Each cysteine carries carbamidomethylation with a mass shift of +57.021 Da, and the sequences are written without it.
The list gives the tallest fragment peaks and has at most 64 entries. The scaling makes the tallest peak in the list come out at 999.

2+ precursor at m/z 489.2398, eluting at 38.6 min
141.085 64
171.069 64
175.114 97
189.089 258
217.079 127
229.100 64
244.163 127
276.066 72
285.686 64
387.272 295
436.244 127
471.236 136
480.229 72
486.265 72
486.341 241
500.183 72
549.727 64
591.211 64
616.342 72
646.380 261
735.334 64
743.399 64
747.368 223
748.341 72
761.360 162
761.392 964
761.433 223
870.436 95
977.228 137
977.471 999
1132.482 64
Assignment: SEDCVVIR (confident, 99%)
Theoretical neutral mass: 976.4648 Da | Precursor error: +0.3 ppm | Bonds covered: 4 of 7 | Protein: Fatty-acid amide hydrolase 1 (D915_002661, A0A2H1CJY6) | Precursor neutral mass: 976.465 Da | Order taken from the database: S1-E2, V6-R8
Interpreted peaks: a2 189.089, b2 217.079, internal-DC 276.066, y3 387.272, parent-H2O++ 480.229, y4 486.341, b5 591.211, y5 646.380, y6-H2O 743.399, y6 761.392, parent 977.471

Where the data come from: The sample was sourced from Fasciola hepatica. Conditions of this sample: material: extracellular vesicles from excretory-secretory products; time: adult stage, 5 h culture; extract: gravity flow dialysis isolation. The enzyme used for digestion was trypsin.